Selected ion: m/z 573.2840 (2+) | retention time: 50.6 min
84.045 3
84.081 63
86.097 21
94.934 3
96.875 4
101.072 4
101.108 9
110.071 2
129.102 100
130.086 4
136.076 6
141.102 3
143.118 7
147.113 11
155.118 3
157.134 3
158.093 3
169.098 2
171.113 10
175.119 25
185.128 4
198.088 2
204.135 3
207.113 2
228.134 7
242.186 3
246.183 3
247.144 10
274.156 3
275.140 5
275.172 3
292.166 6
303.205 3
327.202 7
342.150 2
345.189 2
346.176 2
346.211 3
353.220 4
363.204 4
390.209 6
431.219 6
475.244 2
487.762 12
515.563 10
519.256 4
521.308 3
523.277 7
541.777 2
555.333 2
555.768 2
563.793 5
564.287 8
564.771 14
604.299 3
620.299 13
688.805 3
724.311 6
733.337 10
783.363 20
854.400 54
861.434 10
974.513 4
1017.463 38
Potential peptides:
  KYAYTESQR	99%
Modifications: none; Elemental formula: C50H76N14O17; Theoretical neutral mass: 1144.5513 Da; Intensity explained: 46%; Bonds covered: 7 of 8; Precursor neutral mass: 1144.553 Da
Fragment ions:
  84.05 Imm-E-H2O
  84.08 Imm-K-NH3
  101.07 Imm-Q
  101.11 a(1)+
  136.08 Imm-Y
  158.09 y(1)-NH3+
  175.12 y(1)+
  274.16 b(2)-H2O+
  275.14 b(2)-NH3+
  292.17 b(2)+
  345.19 b(3)-H2O+
  346.18 b(3)-NH3+
  363.20 b(3)+
  390.21 y(3)+
  519.26 y(4)+
  564.77 precursor-NH3++
  620.30 y(5)+
  783.36 y(6)+
  854.40 y(7)+
  1017.46 y(8)+

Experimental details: Experimental condition: organism: Synechococcus; treatment: cyanophage infection. Digestion: trypsin. Instrument: Q Exactive, HCD.